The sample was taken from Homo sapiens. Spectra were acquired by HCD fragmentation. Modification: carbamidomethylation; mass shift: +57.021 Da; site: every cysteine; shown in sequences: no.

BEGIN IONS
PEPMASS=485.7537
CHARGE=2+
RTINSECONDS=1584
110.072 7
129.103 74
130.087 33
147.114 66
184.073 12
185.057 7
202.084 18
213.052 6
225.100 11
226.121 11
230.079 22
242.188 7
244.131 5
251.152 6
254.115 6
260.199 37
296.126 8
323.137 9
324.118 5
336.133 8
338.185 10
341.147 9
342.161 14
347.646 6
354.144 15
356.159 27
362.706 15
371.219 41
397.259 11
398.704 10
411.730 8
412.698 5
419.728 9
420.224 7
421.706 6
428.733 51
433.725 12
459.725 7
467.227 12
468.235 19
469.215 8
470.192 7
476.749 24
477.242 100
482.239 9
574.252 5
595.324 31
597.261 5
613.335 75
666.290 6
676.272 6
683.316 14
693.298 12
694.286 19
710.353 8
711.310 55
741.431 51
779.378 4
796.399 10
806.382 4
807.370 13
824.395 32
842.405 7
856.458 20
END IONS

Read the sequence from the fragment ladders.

The precursor ion (m/z 485.7537, charge 2+) has a neutral mass of 969.493 Da.

y ladder (C-terminus first), start = water + proton (19.018):
y1 147.114: +128.096 = K
y2 260.199: +113.085 = L/I
y3 397.259: +137.060 = H
y5 613.335: +216.076 = a gap, perhaps D + T, or E + S
y6 741.431: +128.096 = K
y7 856.458: +115.027 = D
From: last y ion; to: whole peptide (MH+); difference: 114.04 = N

Beginning at a proton (1.007), read the b ions from the N-terminus:
b2 230.079: +229.072 = a gap, perhaps D + N
b? 574.252: +344.173 = a gap, left open
b? 711.310: +137.058 = H
b? 824.395: +113.085 = L/I
What remains between the final b ion and the whole peptide (MH+, less water)? 128.09 = K

From these steps alone: NDK<gap 216.076>HLK. Leu and Ile weigh the same, so both are written L.

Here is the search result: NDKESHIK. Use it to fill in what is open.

The gap of 216.076 is ES, calculated 216.075.
The whole peptide comes to 969.488 Da, against 969.493 measured.

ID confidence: 99%
Fragment annotation:
ion	m/z
immonium H	110.072
y1-H2O	129.103
y1-NH3	130.087
y1	147.114
a2	202.084
b2-NH3	213.052
internal SH	225.100
b2	230.079
y2-H2O	242.188
internal DK	244.131
internal HI	251.152
y2	260.199
internal ESH-H2O	336.133
internal SHI	338.185
b3-NH3	341.147
b6-NH3++	347.646
internal ESH	354.144
b6++	356.159
y6-NH3++	362.706
y6++	371.219
y3	397.259
b7++	412.698
y7-H2O++	419.728
y7-NH3++	420.224
y7++	428.733
internal ESHI	467.227
b4-NH3	470.192
parent-H2O++	476.749
parent-NH3++	477.242
internal KESH	482.239
b5	574.252
y5-H2O	595.324
y5	613.335
a6	683.316
b6-H2O	693.298
b6-NH3	694.286
b6	711.310
y6	741.431
a7	796.399
b7-H2O	806.382
b7-NH3	807.370
b7	824.395
y7	856.458